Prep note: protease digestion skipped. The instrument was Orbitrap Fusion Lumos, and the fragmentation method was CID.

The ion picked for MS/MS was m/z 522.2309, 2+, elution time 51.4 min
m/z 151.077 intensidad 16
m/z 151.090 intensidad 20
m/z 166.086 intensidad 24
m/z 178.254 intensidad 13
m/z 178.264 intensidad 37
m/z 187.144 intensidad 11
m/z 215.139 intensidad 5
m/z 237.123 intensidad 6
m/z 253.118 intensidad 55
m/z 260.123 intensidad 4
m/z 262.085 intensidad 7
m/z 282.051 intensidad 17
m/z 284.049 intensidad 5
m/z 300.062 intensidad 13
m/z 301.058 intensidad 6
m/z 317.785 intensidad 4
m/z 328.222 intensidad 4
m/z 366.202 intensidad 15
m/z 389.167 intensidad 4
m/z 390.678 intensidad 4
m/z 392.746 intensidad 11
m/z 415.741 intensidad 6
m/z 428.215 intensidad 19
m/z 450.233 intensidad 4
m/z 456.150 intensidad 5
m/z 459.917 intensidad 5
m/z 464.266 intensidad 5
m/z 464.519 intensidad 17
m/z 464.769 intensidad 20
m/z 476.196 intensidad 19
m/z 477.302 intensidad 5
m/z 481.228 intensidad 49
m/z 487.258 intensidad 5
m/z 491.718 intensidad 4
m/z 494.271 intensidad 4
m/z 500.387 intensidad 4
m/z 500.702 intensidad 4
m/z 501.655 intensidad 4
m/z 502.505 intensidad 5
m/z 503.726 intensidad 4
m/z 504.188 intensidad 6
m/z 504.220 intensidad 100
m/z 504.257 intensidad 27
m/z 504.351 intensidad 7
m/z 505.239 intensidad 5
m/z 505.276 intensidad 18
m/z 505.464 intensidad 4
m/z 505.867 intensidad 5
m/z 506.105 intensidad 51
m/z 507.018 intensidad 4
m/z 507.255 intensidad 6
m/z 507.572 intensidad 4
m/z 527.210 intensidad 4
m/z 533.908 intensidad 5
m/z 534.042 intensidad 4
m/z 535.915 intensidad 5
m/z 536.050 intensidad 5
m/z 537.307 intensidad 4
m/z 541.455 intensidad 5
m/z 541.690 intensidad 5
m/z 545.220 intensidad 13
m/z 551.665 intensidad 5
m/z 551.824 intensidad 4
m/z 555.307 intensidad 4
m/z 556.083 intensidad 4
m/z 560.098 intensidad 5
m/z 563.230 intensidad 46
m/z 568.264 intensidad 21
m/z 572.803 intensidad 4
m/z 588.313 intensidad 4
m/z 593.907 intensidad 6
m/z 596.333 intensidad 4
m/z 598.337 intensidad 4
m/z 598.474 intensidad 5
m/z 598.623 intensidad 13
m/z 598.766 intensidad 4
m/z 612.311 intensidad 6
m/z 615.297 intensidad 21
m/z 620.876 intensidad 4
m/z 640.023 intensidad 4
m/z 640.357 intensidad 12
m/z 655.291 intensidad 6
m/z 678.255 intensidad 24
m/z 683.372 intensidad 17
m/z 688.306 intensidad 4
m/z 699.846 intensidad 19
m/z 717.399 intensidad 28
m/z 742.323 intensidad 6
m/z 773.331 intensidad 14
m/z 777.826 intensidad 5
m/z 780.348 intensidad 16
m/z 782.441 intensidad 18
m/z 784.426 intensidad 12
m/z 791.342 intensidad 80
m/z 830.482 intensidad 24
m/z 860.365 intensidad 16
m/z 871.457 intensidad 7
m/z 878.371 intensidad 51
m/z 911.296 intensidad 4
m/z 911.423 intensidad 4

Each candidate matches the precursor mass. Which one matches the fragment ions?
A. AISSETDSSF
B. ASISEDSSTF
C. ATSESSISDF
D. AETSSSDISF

The peptide is AETSSSDISF (D). Counting the matched b and y ions gives 4 for A, 2 for B, 9 for C and 13 for D.

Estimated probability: 99%
Interpreted peaks:
166.086 y1
253.118 y2
366.202 y3
481.228 y4
568.264 y5
655.291 y6
742.323 y7
389.167 b4
476.196 b5
563.230 b6
678.255 b7
791.342 b8
878.371 b9
545.220 b6-H2O
773.331 b8-H2O
860.365 b9-H2O